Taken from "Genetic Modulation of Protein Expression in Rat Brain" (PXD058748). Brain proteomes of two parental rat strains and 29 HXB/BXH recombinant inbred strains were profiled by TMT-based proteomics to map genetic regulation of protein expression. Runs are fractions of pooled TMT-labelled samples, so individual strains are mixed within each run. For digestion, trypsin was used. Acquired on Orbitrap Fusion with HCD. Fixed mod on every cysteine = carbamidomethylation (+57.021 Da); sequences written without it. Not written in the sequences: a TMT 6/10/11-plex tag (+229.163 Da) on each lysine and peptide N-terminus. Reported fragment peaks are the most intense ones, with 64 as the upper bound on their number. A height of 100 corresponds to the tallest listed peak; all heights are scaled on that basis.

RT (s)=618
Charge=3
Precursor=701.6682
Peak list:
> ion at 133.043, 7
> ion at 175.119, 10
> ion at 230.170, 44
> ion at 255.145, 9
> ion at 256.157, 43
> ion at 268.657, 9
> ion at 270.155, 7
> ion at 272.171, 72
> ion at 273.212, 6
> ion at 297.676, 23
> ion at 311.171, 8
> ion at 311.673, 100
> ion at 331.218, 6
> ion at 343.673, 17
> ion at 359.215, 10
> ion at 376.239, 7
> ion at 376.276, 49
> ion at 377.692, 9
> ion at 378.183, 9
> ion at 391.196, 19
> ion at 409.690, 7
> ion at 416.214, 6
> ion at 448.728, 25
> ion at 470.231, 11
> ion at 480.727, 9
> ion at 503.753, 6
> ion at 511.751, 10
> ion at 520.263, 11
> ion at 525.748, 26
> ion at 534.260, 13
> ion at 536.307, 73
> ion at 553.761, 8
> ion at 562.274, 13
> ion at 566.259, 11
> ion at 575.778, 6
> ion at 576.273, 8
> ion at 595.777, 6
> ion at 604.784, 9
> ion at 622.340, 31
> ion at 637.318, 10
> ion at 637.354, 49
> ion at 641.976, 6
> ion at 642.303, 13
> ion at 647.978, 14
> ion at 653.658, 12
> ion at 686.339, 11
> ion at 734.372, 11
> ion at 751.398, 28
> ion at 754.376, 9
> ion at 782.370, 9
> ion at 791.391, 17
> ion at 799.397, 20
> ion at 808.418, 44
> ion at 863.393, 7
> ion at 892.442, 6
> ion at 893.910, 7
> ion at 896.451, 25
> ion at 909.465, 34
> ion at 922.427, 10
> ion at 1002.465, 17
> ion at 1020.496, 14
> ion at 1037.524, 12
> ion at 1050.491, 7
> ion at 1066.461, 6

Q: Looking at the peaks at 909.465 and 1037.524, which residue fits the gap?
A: A difference of 128.059 is observed; it matches glutamine (Q), residue mass 128.059.

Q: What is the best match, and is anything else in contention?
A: EM[+15.9949]PM[+15.9949]CRQTGNTCK
Match confidence: 99%
Next best: none found

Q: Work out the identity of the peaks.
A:
376.28,y1
536.31,y2
268.66,y2++
637.35,y3
751.40,y4
808.42,y5
909.47,y6
1037.52,y7
359.22,b1
1066.46,b6
734.37,y4-NH3
791.39,y5-NH3
892.44,y6-NH3
1020.50,y7-NH3
686.34,b4-CH4SO
1002.47,b6-CH4SO
331.22,a1
133.04,immonium C(cam)
230.17,tag ion

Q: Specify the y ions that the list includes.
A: y1, y2, y3, y4, y5, y6 and y7.

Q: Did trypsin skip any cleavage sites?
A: 1 missed, following R6.